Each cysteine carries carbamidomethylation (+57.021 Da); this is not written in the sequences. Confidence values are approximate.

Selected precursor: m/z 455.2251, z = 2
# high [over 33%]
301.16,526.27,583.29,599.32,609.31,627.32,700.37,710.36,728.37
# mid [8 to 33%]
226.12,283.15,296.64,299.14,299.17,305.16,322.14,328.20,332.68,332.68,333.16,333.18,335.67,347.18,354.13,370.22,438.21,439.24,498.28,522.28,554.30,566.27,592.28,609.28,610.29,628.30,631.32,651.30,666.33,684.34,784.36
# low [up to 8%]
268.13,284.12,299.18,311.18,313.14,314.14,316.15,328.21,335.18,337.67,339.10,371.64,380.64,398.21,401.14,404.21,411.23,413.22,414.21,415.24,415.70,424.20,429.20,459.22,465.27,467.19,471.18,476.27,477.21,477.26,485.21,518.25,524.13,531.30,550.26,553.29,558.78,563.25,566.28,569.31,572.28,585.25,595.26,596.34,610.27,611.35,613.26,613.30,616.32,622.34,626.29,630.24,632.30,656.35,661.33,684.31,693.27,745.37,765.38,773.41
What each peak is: 765.38 [y6], 301.16 [b3 +SGR], 398.21 [b4 +P], 526.27 [b5 +Q], 627.32 [b6 +T], 728.37 [b7 +T], 283.15 [b3-H2O], 609.31 [b6-H2O], 610.29 [b6-NH3], 305.16 [b6-H2O^2+], 710.36 [b7-H2O], 370.22 [a4], 498.28 [a5], 599.32 [a6], 700.37 [a7], 311.18 [internal-GRP], 439.24 [internal-GRPQ]
Candidates, best first:
  SGRPQTTY - very strong, 98%
Elemental formula: C38H60N12O14
Calculated monoisotopic mass: 908.4352 Da
Precursor mass error: +0.5 ppm
Bond coverage: 6 of 7
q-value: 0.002
From protein: PaaI-family thioesterase (CCNA_03761, A0A0H3CFV5)
Position in protein: 90-97
Neutral mass: 908.436 Da
Residues the ladder does not order: S1-G2

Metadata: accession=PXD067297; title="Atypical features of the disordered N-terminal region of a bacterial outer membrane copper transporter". Derived from Caulobacter vibrioides NA1000. Conditions of this sample: strain: NA1000; medium: PYE. Proteins were digested with trypsin. Data acquired on timsTOF Pro.